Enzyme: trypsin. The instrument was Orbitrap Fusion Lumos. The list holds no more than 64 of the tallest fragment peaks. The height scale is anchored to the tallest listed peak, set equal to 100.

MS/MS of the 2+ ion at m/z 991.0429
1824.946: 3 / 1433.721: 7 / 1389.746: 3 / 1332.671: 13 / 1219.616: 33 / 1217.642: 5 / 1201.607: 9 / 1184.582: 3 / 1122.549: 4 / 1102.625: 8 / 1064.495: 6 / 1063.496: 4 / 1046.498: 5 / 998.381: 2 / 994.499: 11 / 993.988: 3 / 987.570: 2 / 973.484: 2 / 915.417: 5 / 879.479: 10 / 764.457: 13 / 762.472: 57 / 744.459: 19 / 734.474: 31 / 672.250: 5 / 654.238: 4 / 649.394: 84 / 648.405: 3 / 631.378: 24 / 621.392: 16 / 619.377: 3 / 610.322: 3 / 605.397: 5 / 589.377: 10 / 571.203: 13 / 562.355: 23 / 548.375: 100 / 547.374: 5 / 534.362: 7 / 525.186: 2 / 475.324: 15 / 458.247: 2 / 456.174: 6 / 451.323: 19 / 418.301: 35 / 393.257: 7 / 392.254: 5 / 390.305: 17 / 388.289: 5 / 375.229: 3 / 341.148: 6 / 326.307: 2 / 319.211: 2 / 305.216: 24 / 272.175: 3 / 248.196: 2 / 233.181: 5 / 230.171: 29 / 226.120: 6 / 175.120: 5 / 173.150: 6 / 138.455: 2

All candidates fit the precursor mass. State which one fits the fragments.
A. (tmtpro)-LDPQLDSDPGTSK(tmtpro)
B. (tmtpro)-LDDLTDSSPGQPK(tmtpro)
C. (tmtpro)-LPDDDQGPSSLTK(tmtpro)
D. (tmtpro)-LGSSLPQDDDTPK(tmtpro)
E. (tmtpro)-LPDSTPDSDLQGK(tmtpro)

D
Matching the b and y ions to the spectrum gives 2 for A, 4 for B, 2 for C, 18 for D and 2 for E.

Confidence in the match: 99%
Ion assignments: int(PQ) at 226.120, tag ion at 305.216, int(PQD) at 341.148, a1 at 390.305, b1 at 418.301, y1 at 451.323, int(PQDD) at 456.174, b2 at 475.324, a3 at 534.362, y2 at 548.375, b3 at 562.355, int(PQDDD) at 571.203, y8(2+) at 610.322, a4 at 621.392, b4-H2O at 631.378, b4 at 649.394, int(PQDDDT) at 672.250, a5 at 734.474, b5-H2O at 744.459, b5 at 762.472, y4 at 764.457, y5 at 879.479, b7 at 987.570, y6 at 994.499, b8 at 1102.625, y7 at 1122.549, y8-H2O at 1201.607, b9 at 1217.642, y8 at 1219.616, b10 at 1332.671, b11 at 1433.721